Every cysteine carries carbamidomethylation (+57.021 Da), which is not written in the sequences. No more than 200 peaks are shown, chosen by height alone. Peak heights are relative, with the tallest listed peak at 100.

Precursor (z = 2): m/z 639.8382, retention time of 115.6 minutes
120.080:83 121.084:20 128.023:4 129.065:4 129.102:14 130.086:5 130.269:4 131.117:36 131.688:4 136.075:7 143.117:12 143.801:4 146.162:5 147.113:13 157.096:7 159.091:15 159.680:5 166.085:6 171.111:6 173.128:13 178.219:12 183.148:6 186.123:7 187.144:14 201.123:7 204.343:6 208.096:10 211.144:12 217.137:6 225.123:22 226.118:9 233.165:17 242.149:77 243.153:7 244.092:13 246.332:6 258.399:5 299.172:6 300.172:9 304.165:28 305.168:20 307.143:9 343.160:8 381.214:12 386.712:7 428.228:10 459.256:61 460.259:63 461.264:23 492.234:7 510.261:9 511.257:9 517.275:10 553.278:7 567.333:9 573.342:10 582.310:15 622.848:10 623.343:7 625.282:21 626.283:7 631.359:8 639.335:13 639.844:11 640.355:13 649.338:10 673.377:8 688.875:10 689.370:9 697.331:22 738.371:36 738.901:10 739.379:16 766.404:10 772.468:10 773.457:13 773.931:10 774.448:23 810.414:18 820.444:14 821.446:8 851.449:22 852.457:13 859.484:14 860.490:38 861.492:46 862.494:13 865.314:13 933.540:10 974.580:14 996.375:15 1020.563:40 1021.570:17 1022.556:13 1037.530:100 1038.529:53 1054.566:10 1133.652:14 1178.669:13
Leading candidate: LQWLLDESFK, very high
Elemental formula: C61H91N13O17 | Precursor error: -2.9 ppm | Backbone bonds with an ion: 7 of 9 | Precursor neutral mass: 1277.662 Da | Stretches of unproven order: L1-Q2, S8-F9
Matched peaks:
y1: 147.113
y3: 381.214
y4: 510.261
y5: 625.282
y6: 738.371
y7: 851.449
y8: 1037.530
b2: 242.149
b3: 428.228
y1-H2O: 129.102
y1-NH3: 130.086
b2-NH3: 225.123
immonium F: 120.080
immonium W: 159.091
immonium F isotope: 121.084
b2 isotope: 243.153
y5 isotope: 626.283
y6 isotope: 739.379
y7 isotope: 852.457
y8 isotope: 1038.529

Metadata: The biological source of the sample is Homo sapiens. Conditions of this sample: material: retinal pigment epithelium, organelle-enriched fraction; clinical group: early AMD (Minnesota Grading System stage 2). Enzyme: trypsin. Source instrument: Orbitrap Fusion Lumos.